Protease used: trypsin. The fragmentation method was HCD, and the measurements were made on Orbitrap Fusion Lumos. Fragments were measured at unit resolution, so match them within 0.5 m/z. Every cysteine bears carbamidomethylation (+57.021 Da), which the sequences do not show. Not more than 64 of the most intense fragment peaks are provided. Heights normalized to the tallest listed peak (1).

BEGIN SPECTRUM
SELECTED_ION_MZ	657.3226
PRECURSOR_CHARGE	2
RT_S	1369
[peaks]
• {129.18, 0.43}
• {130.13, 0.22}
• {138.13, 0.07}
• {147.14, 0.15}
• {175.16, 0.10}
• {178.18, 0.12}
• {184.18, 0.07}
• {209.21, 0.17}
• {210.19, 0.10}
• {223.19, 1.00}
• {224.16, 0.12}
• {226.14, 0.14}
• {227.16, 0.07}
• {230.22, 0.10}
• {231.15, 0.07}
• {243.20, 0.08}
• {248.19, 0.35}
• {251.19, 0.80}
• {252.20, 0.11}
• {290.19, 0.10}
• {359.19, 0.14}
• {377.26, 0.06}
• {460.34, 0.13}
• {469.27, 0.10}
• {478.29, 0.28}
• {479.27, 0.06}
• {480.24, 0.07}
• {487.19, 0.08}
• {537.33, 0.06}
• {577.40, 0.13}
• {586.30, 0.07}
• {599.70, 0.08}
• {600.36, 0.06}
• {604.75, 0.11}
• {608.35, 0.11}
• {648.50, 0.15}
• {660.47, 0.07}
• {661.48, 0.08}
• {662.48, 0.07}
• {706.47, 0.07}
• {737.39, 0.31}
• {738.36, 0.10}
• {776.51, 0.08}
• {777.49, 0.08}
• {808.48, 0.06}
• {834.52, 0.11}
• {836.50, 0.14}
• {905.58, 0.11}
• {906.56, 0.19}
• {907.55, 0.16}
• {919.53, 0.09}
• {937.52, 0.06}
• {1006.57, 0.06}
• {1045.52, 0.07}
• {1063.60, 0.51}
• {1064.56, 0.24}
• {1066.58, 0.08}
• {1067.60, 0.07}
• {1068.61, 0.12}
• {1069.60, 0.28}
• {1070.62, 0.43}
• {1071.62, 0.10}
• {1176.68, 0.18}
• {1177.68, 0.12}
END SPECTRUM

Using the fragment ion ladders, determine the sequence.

The precursor at m/z 657.3226 with charge 2+ has a neutral mass of 1312.631 Da.

The y ions, taken from the C-terminus, build up from water plus a proton (19.018):
y1 147.14: +128.12 = K/Q
y2 248.19: +101.05 = T
y3 377.26: +129.07 = E
y4 478.29: +101.03 = T
y5 577.40: +99.11 = V
y6 706.47: +129.07 = E
y7 777.49: +71.02 = A
y8 834.52: +57.03 = G
y10 1006.57: +172.05 = perhaps A + T, or D + G (order unknown)
y11 1063.60: +57.03 = G
y12 1176.68: +113.08 = L/I
Last y -> MH+ (whole peptide): 136.96 = H

b series read N-terminus first; origin at a proton (1.007):
b2 251.19: +250.18 = perhaps H + L/I, or S + Y (order unknown)
b? 480.24: +229.05 = perhaps D + N, or K/Q + T (order unknown)
b? 537.33: +57.09 = G
b? 608.35: +71.02 = A
b? 737.39: +129.04 = E
b? 836.50: +99.11 = V
b? 937.52: +101.02 = T
b? 1066.58: +129.06 = E
Last b -> MH+ - H2O (whole peptide): 229.05 = perhaps D + N, or K/Q + T (order unknown)

Putting the steps together: HLG(172.05 Da)GAEVTET(K/Q). This is not a full sequence. L is written for L/I.

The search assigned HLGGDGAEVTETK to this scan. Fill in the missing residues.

The gap of 172.05 is GD, calculated 172.048.
Its calculated mass is 1312.626 Da, and the precursor gives 1312.631.

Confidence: 0.99
Ion assignments:
- 223.19: a(2)+
- 251.19: b(2)+
- 1063.60: y(11)+
- 129.18: y(1)-H2O+
- 248.19: y(2)+
- 737.39: b(8)+
- 478.29: y(4)+
- 1064.56: y(11)+ 13C
- 1176.68: y(12)+
- 648.50: parent-H2O++
- 147.14: y(1)+
- 359.19: y(3)-H2O+
- 836.50: b(9)+
- 577.40: y(5)+
- 460.34: y(4)-H2O+
- 1177.68: y(12)+ 13C
- 608.35: b(7)+
- 834.52: y(8)+
- 469.27: b(10)++
- 738.36: b(8)+ 13C
- 230.22: y(2)-H2O+
- 290.19: b(3)-H2O+
- 919.53: b(10)-H2O+
- 777.49: y(7)+
- 1066.58: b(11)+
- 480.24: b(5)+
- 1045.52: y(11)-H2O+
- 706.47: y(6)+
- 479.27: y(4)+ 13C
- 377.26: y(3)+
- 1006.57: y(10)+
- 937.52: b(10)+
- 808.48: a(9)+
- 537.33: b(6)+